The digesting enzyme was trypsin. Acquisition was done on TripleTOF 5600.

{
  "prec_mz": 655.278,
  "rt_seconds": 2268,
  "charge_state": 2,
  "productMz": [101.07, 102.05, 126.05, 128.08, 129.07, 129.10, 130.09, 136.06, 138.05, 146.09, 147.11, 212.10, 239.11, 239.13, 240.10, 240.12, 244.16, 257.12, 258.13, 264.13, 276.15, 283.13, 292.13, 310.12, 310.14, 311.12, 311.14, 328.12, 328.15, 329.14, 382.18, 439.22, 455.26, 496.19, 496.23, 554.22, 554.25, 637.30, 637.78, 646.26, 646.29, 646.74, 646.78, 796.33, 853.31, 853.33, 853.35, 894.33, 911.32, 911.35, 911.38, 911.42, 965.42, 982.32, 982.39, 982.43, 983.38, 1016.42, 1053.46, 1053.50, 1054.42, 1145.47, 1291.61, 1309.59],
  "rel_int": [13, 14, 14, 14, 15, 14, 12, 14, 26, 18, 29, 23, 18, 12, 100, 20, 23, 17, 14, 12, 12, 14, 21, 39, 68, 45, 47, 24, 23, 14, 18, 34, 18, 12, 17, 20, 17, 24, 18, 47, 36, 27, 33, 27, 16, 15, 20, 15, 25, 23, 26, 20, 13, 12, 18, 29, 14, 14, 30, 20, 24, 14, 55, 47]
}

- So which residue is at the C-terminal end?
  Residue: lysine (K).

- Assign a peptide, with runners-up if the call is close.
  QQAADNQDYEK - very high

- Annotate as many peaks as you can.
  m/z 240.10: b2-NH3
m/z 310.14: b3-H2O
m/z 311.14: b3-NH3
m/z 646.29: precursor-H2O++
m/z 439.22: y3
m/z 646.78: precursor-NH3++
m/z 1053.46: y9
m/z 147.11: y1
m/z 796.33: y6
m/z 911.38: y7
m/z 328.15: b3
m/z 853.35: b8-H2O
m/z 239.11: b2-H2O
m/z 382.18: b4-NH3
m/z 982.39: y8
m/z 257.12: b2
m/z 554.25: y4
m/z 894.33: y7-NH3
m/z 1145.47: b10-H2O
m/z 1016.42: b9-H2O
m/z 102.05: immonium E
m/z 258.13: y2-H2O
m/z 101.07: a1
m/z 496.19: b5-H2O
m/z 130.09: y1-NH3
m/z 276.15: y2

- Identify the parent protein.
  ATPase AAA-2 domain protein (Lreu_1327, A5VL60, Limosilactobacillus reuteri), residues 359 to 369.

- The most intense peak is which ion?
  Peak at m/z 240.10, assigned b2-NH3: the first 2 residues (QQ), charge 1+ after loss of ammonia.

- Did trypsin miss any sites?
  It has none.

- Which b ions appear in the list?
  b2 and b3.